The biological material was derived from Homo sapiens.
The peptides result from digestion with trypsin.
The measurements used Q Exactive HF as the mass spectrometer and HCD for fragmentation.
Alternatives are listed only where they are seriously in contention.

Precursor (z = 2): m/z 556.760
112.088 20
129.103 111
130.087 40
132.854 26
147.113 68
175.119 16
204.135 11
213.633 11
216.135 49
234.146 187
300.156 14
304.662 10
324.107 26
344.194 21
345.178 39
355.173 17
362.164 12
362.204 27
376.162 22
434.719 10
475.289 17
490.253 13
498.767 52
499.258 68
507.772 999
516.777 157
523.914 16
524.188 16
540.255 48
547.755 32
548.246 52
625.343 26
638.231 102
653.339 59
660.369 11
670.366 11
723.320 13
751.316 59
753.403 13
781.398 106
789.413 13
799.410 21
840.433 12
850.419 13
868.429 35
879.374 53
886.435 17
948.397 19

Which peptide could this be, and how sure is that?
1) RS[+79.9663]EANLQSK 0.99

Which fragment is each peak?
507.772,precursor-98^2
234.146,y2
129.103,y1-18
781.398,b7-98
638.231,b5
147.113,y1
653.339,b6-98
751.316,b6
879.374,b7
548.246,precursor-17^2
216.135,y2-18
540.255,b5-98
130.087,y1-17
345.178,y3-17
868.429,b8-98
547.755,precursor-18^2
362.204,y3
324.107,b2
376.162,b6^2
344.194,y3-18
112.088,immonium R-17
948.397,b8-18
475.289,y4
355.173,b3-98
524.188,b4
723.320,a6
789.413,y7
660.369,y6
434.719,b8-98^2

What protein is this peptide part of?
P2Y purinoceptor 1 (P2RY1, P47900), residues 345 to 353.

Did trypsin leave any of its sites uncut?
1 altogether: after R1.

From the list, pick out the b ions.
b2, b4, b5, b6 and b7.